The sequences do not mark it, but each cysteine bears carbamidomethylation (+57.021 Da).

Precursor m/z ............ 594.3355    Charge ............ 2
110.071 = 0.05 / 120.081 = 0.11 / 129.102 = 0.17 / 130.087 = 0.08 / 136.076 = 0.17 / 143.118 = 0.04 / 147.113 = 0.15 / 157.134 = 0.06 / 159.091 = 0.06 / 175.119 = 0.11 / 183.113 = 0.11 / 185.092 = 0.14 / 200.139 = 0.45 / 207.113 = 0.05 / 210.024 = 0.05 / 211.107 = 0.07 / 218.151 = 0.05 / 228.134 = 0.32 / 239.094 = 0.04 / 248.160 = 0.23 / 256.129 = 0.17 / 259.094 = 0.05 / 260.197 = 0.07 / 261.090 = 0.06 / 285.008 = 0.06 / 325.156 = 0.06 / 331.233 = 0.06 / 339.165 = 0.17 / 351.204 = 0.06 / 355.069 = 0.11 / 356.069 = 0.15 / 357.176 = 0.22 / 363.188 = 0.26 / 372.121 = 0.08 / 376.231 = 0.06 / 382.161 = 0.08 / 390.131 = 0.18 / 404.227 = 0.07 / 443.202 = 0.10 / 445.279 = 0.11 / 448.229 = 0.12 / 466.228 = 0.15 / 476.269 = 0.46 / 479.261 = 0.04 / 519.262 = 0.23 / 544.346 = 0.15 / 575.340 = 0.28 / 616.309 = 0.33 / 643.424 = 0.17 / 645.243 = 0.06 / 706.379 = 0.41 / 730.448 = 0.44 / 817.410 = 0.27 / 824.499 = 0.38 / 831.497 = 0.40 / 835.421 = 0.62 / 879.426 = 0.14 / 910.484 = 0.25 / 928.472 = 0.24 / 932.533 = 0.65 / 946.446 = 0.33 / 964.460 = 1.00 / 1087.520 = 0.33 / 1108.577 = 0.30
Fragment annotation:
  129.102 y1-18
  130.087 y1-17
  147.113 y1
  185.092 b2
  228.134 a3
  256.129 b3
  260.197 y2
  331.233 y3
  339.165 b4-18
  357.176 b4
  445.279 y4
  544.346 y5
  643.424 y6
  730.448 y7
  831.497 y8
  928.472 b10
  932.533 y9
ID: [Formyl]-VGATTSVVNAIK (90%)
Precursor mass error: +0.6 ppm | Bonds covered: 10 of 11 | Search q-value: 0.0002 | Protein match: Uncharacterized protein (CHLRE_05g233305v5, A0A2K3DRU1) | Order taken from the database: V1-G2

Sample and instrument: The sample was prepared from Chlamydomonas reinhardtii. Proteins were cut into peptides with trypsin. MS instrument: Q Exactive HF.